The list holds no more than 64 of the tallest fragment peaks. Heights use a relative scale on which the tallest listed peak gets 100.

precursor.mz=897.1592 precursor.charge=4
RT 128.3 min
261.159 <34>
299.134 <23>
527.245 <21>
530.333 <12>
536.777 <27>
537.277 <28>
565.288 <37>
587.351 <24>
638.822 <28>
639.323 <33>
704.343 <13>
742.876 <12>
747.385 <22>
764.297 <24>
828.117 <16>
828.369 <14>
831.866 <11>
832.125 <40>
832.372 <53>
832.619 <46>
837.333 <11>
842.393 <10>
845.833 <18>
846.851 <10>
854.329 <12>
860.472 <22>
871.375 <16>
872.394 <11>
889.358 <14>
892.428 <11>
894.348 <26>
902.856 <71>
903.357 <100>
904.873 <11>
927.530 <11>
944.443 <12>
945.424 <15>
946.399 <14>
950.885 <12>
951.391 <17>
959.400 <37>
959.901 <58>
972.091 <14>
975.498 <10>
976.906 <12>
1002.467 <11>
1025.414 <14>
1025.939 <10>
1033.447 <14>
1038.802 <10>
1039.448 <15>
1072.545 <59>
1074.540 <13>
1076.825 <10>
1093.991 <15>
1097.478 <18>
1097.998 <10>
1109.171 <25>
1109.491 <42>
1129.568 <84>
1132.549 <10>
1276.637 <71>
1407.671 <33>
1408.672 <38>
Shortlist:
1. LFPNSLDQTDMHGDSEYNIMFGPDIC(cam)GPGTKK via the M+1 peak (55%)
2. LFPNSLDQTDMHGDSEYN(deam)IMFGPDIC(cam)GPGTKK (25%)
3. none of these (20%)
The 1 Da shift has two readings: isotope or deamidation.
Precursor neutral mass: 3584.608 Da (M+1 peak)
What each peak is (first sequence):
261.159,b2
299.134,internal PNS
527.245,internal PNSLD
530.333,y5
536.777,y10²⁺
537.277,y10²⁺+i
565.288,y11²⁺
587.351,y6
638.822,y12²⁺
639.323,y12²⁺+i
704.343,y13²⁺
747.385,y7
831.866,y30⁴⁺
860.472,y8
975.498,y9
1072.545,y10
1129.568,y11
1276.637,y12
1407.671,y13
1408.672,y13+i

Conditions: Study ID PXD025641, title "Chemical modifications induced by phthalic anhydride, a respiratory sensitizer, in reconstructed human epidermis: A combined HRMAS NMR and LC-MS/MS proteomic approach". The sample under study is from Homo sapiens. The sample: material: reconstructed human epidermis. Proteins were proteolysed with trypsin. The spectra were recorded on Q Exactive HF.